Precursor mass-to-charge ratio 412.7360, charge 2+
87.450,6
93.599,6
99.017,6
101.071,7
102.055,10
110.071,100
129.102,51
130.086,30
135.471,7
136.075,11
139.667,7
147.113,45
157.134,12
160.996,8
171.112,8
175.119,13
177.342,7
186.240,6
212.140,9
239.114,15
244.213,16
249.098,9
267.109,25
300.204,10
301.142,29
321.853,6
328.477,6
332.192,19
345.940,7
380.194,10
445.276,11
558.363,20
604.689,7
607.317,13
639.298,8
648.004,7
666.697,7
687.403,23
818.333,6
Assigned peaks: 147.113 y1, 332.192 y4, 445.276 y5, 558.363 y6, 687.403 y7, 267.109 b2, 380.194 b3, 607.317 b6, 129.102 y1-18, 130.086 y1-17, 249.098 b2-18, 239.114 a2, 171.112 int IG, 102.055 imm. E, 110.071 imm. H
Sequence: HELIGGAK
How sure: 99%
Not ruled out: none in contention
Calculated monoisotopic mass: 823.4552 Da; Share of listed intensity explained: 64%; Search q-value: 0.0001; From protein: Dynamin-1-like protein, putative (EHI_013180, C4LX84); Species: Entamoeba histolytica; Measured neutral mass: 823.457 Da; Order not fixed by the main ion series: none

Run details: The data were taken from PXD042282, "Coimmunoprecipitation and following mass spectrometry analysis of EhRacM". Source organism: Entamoeba histolytica HM-1:IMSS. Recorded for this sample: strain: HM-1:IMSS; material: trophozoites; genotype: HA-EhRacM overexpression; treatment: DSP crosslinking; medium: BIS medium; extract: anti-HA co-immunoprecipitation eluate. The peptides come from proteins digested with trypsin. Mass spectrometer used: Orbitrap Fusion Lumos.